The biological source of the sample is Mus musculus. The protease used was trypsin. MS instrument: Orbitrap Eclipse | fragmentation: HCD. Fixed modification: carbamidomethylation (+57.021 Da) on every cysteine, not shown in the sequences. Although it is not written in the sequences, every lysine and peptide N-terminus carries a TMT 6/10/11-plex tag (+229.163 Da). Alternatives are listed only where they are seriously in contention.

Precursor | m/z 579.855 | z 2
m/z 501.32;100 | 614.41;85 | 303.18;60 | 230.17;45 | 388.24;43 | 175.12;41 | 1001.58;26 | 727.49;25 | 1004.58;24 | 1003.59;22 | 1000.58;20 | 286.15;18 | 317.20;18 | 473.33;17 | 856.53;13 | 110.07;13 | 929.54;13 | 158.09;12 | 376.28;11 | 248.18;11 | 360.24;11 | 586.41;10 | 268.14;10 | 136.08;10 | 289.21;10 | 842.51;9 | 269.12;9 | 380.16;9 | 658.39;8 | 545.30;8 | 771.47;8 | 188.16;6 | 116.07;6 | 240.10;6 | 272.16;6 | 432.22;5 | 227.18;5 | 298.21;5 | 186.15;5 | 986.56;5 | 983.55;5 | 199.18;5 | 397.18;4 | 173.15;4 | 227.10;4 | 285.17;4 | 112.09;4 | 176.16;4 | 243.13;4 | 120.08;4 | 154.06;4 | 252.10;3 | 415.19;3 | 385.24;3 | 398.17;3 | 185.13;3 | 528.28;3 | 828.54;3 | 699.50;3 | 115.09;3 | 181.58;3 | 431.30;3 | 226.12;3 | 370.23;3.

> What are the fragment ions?
175.12 -> y1 +R; 303.18 -> y2 +Q; 432.22 -> y3 +E; 545.30 -> y4 +I; 658.39 -> y5 +I; 771.47 -> y6 +L; 842.51 -> y7 +A; 317.20 -> b1 +S; 388.24 -> b2 +A; 501.32 -> b3 +L; 614.41 -> b4 +I; 727.49 -> b5 +I; 856.53 -> b6 +E; 158.09 -> y1-17; 285.17 -> y2-18; 286.15 -> y2-17; 415.19 -> y3-17; 528.28 -> y4-17; 370.23 -> b2-18; 289.21 -> a1; 360.24 -> a2; 473.33 -> a3; 586.41 -> a4; 699.50 -> a5; 828.54 -> a6; 185.13 -> internal AL; 199.18 -> internal LI-28; 227.18 -> internal LI; 243.13 -> internal IE; 298.21 -> internal ALI; 112.09 -> imm R-17; 230.17 -> tag ion

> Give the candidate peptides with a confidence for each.
SALIIEQR
Est. probability: 0.99